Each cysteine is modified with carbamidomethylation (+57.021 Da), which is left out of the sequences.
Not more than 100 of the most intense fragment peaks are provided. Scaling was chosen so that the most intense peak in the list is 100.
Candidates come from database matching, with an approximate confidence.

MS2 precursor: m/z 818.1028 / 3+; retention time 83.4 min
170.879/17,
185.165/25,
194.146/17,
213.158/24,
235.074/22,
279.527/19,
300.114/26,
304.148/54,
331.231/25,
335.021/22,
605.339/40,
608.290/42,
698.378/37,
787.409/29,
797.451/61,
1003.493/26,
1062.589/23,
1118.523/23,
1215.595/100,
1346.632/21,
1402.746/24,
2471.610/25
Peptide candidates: {"LVGQGATAVLLDVPDSEGEAQAK(+56.03)K": "very weak"}
Observed mass: 2451.287 Da
Assigned peaks:
185.165,a2
213.158,b2
300.114,int PDS
331.231,y2
608.290,y11++
698.378,b8
797.451,b9
1003.493,y9
1118.523,y10

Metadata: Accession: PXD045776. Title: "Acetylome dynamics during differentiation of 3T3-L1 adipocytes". Species: Mus musculus. Conditions of this sample: strain: 3T3-L1; material: differentiating adipocyte cells; extract: acetyl-lysine peptide immunoaffinity enrichment. Digestion was done with trypsin. Mass spectrometer used: Q Exactive HF.